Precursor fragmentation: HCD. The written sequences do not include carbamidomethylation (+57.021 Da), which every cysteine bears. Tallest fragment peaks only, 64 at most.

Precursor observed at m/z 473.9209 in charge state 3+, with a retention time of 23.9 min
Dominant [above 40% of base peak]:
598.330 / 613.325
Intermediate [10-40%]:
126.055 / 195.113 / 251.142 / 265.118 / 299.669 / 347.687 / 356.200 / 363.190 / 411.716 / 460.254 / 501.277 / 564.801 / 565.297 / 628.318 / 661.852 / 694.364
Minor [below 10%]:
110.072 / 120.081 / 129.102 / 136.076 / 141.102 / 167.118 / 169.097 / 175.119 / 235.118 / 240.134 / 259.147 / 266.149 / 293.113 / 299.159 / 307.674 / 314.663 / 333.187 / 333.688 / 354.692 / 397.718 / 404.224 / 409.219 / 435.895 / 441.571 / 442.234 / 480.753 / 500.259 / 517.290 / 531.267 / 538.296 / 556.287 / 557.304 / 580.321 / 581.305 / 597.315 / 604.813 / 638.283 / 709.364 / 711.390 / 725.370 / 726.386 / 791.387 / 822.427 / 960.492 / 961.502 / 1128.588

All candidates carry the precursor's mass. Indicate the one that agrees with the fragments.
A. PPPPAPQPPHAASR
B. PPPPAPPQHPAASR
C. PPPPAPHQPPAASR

Candidate C, PPPPAPHQPPAASR.

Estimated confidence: 99%
Fragment annotation: [(110.072, "immonium H"), (141.102, "internal PA-CO"), (167.118, "a2"), (169.097, "internal PA"), (175.119, "y1"), (195.113, "b2"), (235.118, "internal PH"), (240.134, "internal PAA"), (251.142, "y5^2"), (266.149, "internal PPA"), (299.669, "y6^2"), (333.187, "y3"), (347.687, "b7^2"), (354.692, "y7-H2O^2"), (404.224, "y4"), (409.219, "y12^3"), (411.716, "b8^2"), (441.571, "y13^3"), (460.254, "b5"), (480.753, "y9^2"), (500.259, "b10-NH3^2"), (501.277, "y5"), (531.267, "internal PAPHQ"), (556.287, "y11-NH3^2"), (557.304, "b6"), (564.801, "y11^2"), (580.321, "y6-H2O"), (581.305, "y6-NH3"), (597.315, "internal PPPAPH"), (598.330, "y6"), (604.813, "y12-NH3^2"), (613.325, "y12^2"), (628.318, "internal PPAPHQ"), (661.852, "y13^2"), (694.364, "b7"), (709.364, "y7-NH3"), (726.386, "y7"), (822.427, "b8"), (960.492, "y9"), (1128.588, "y11")]